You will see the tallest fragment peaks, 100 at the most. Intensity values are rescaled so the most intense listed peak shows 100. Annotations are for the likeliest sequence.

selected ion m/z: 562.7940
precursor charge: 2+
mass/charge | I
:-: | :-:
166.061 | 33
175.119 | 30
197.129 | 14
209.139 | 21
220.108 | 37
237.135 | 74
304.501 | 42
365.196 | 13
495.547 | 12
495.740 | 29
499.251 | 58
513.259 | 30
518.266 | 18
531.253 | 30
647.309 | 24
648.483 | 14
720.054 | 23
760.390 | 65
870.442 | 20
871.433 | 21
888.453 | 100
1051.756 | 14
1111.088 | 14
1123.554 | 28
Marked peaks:
| m/z | ion |
|---|---|
| 175.119 | y1 |
| 209.139 | a2 |
| 237.135 | b2 |
| 365.196 | b3 |
| 513.259 | y8 2+ |
| 518.266 | y4 |
| 647.309 | y5 |
| 760.390 | y6 |
| 870.442 | y7-H2O |
| 871.433 | y7-NH3 |
| 888.453 | y7 |
Sequences that fit:
* VHQLETQNR | 0.99
PTMs: none; Molecular formula: C46H77N17O16; Calculated monoisotopic mass: 1123.5734 Da; Precursor error: +0.0 ppm; Share of listed intensity explained: 55%; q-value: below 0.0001; Organism: Homo sapiens; Precursor neutral mass: 1123.573 Da; Order taken from the database: T6-N8

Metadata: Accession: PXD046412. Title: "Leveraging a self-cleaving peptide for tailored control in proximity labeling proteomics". The sample derives from Homo sapiens. Recorded for this sample: material: cells; extract: streptavidin pull-down of biotinylated proteins. The digest was prepared with trypsin. Mass spectrometer: Q Exactive HF. Processing: isotope clusters collapsed and converted to charge 1; other peaks left as measured.